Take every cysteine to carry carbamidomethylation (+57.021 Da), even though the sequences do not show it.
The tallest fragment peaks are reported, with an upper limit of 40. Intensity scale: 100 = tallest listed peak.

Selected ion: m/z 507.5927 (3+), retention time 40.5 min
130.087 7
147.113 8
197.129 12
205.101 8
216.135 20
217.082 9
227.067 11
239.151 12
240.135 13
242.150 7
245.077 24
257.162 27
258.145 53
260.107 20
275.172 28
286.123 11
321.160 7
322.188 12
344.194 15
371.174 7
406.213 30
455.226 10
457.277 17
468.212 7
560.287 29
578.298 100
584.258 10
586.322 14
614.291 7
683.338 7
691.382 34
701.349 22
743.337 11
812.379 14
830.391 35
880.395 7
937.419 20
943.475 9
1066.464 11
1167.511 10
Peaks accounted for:
- 130.087: y1-NH3
- 147.113: y1
- 216.135: b2
- 217.082: internal ED-CO
- 227.067: internal ED-H2O
- 242.150: internal QL
- 245.077: internal ED
- 257.162: y2-H2O
- 258.145: y2-NH3
- 260.107: internal MQ
- 275.172: y2
- 344.194: b3
- 406.213: y3
- 457.277: b4
- 560.287: y5-H2O
- 578.298: y5
- 586.322: b5
- 683.338: b6-H2O
- 691.382: y6
- 701.349: b6
- 812.379: b7-H2O
- 830.391: b7
- 943.475: b8
Putative peptide: SKQLEDELATMQK
Estimated probability: 0.99
Mods: none | Molecular formula: C63H109N17O24S | Calculated mass: 1519.7552 Da | Precursor error: +0.7 ppm | Share of listed intensity explained: 76% | Backbone bonds with an ion: 10 of 12 | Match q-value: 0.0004 | From protein: Tropomyosin alpha-3 chain (Tpm3, P21107) | Location: 37-49 | Neutral mass: 1519.756 Da | Residues whose order the peaks leave open: S1-K2, A9-T10
Looks chimeric with: VSGLTEGHEYEFR/3 at m/z 508.58, with y2 322.188, y4 614.291, y5 743.337, y6 880.395, y7 937.419, y8 1066.464, y9 1167.511

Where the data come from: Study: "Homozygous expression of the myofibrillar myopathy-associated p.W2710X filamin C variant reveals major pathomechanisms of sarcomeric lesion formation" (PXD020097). Biological source: Mus musculus. The study examines homozygous knock-in mice carrying the myofibrillar myopathy-associated filamin C p.W2711X truncation to uncover mechanisms of sarcomeric lesion formation. Type I and type II fibers were laser-microdissected from soleus muscle of homozygous and wild-type mice and compared by label-free spectral-counting proteomics. Experimental condition: material: soleus muscle fiber sarcoplasm, laser-microdissected; extract: tryptic digest. Digestion of the proteins employed trypsin. Recorded on Q Exactive.